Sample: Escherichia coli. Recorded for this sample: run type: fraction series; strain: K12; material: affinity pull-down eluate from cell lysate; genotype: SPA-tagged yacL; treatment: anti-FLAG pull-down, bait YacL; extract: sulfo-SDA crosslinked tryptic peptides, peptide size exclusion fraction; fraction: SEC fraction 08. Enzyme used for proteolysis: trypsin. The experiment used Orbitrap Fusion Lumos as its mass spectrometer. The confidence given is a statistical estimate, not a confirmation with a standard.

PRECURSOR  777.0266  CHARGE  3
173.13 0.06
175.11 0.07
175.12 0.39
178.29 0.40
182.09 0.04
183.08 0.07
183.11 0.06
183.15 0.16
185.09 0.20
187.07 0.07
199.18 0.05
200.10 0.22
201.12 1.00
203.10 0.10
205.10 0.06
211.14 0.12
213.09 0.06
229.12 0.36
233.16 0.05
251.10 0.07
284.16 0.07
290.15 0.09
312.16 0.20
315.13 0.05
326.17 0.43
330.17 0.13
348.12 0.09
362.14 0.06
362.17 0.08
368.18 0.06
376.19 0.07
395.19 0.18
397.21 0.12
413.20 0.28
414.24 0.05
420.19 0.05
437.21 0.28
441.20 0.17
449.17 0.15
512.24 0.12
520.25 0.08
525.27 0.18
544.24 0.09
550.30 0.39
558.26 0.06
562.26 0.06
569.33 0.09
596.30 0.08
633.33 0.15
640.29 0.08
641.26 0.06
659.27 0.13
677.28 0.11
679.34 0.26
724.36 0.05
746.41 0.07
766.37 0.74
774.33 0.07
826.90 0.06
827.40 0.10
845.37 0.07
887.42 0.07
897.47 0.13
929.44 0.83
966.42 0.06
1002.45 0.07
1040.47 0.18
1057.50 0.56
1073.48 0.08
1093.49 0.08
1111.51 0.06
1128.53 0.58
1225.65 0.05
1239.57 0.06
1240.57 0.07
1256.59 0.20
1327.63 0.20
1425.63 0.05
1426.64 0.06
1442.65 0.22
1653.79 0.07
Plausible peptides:
- DLTTMDPLDAQAQYSELFDR [99%]
Modifications: none
Formula: C100H153N25O37S
Monoisotopic mass: 2328.0580 Da
Bond coverage: 17 of 19
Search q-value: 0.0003
From protein: Nitrate reductase molybdenum cofactor assembly chaperone NarJ (narJ, P0AF27)
Organism: Escherichia coli
Measured neutral mass: 2328.058 Da
Ion assignments:
175.11	int TT-CO
175.12	y1
183.15	int PL-CO
185.09	int DP-CO
187.07	int DA
200.10	int AQ
201.12	a2
203.10	int TT
211.14	int PL
213.09	int DP
229.12	b2
251.10	int YS
290.15	y2
312.16	b3-H2O
315.13	int DAQ
326.17	int DPL
330.17	b3
348.12	int TMD
376.19	int LFD
397.21	int PLDA
413.20	b4-H2O
420.19	y3-NH3
437.21	y3
441.20	int DPLD
449.17	int TTMD
520.25	y8-H2O²⁺
525.27	int PLDAQ
544.24	b5-H2O
550.30	y4
562.26	b5
596.30	int PLDAQA
659.27	b6-H2O
677.28	b6
679.34	y5
766.37	y6
774.33	b7
826.90	y14²⁺
827.40	y14²⁺+i
887.42	b8
929.44	y7
1002.45	b9
1040.47	y8-NH3
1057.50	y8
1073.48	b10
1111.51	y9-NH3
1128.53	y9
1239.57	y10-NH3
1240.57	y10-NH3+i
1256.59	y10
1327.63	y11
1425.63	y12-NH3
1426.64	y12-NH3+i
1442.65	y12